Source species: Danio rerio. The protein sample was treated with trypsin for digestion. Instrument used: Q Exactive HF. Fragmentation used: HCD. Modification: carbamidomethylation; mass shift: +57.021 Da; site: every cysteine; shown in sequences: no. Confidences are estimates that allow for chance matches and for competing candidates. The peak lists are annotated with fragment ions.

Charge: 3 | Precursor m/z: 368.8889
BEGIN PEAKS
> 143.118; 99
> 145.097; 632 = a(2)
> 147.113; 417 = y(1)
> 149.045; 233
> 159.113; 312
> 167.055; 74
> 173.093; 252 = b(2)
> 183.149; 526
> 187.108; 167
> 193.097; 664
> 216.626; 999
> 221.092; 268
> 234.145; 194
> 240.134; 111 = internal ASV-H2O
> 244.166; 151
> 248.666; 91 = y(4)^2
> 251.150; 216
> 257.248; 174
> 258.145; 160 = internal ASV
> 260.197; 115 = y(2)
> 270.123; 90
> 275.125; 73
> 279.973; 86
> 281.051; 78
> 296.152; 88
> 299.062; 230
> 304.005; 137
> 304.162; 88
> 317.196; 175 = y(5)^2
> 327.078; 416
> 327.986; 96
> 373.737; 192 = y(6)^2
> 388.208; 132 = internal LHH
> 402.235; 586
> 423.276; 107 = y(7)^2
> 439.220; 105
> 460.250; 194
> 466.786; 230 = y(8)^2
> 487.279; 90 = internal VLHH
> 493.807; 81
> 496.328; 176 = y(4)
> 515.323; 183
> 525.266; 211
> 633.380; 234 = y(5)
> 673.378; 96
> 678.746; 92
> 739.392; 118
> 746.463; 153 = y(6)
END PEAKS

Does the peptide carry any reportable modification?
No modification to report.

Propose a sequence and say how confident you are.
TASVLHHVIK
Posterior probability: 99%
Also possible: none close

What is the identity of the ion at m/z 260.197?
m/z 260.197 corresponds to y(2), i.e. the last 2 residues (IK), charge 1+.

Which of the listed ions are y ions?
y1, y2, y4, y5, y6, y7 and y8.

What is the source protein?
Pyridoxal kinase (pdxka, A0A8M9QJU9), residues 252 to 261.